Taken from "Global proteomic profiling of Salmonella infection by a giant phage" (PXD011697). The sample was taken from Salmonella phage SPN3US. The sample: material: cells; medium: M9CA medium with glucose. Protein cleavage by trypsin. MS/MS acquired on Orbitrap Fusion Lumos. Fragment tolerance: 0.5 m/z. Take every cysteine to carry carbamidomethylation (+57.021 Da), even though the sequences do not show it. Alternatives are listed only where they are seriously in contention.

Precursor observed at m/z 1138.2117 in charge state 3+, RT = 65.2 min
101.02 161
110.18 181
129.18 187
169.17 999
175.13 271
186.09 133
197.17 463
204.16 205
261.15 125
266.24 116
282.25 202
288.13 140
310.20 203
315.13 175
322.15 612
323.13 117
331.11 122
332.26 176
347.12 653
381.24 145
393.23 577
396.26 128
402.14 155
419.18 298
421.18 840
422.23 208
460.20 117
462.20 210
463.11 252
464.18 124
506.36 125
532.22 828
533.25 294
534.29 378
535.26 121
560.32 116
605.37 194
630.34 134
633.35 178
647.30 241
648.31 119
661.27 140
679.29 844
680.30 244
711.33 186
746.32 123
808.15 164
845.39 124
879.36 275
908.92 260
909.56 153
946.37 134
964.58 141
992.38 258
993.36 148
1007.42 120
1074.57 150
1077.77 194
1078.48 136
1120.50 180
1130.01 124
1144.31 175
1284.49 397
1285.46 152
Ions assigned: 679.29: y6 | 421.18: b4 | 322.15: b3 | 393.23: a4 | 197.17: a2 | 534.29: b5 | 419.18: y4 | 879.36: y8 | 680.30: y6 isotope | 422.23: b4 isotope | 204.16: y2 | 605.37: b6 | 110.18: H immonium | 332.26: y3 | 315.13: y3-NH3 | 402.14: y4-NH3 | 909.56: b17-H2O++ | 661.27: y6-H2O | 1078.48: y20++ | 186.09: y2-H2O | 535.26: b5 isotope | 1007.42: y9
Rank 1: [-17.0265]-QIPVLASQDWHPAQHGSFASQHQAEPYSQGK 0.99
Modified residues: cyclisation to pyroglutamate on the N-terminus | Calculated mass: 3411.6021 Da | Matched intensity: 42% | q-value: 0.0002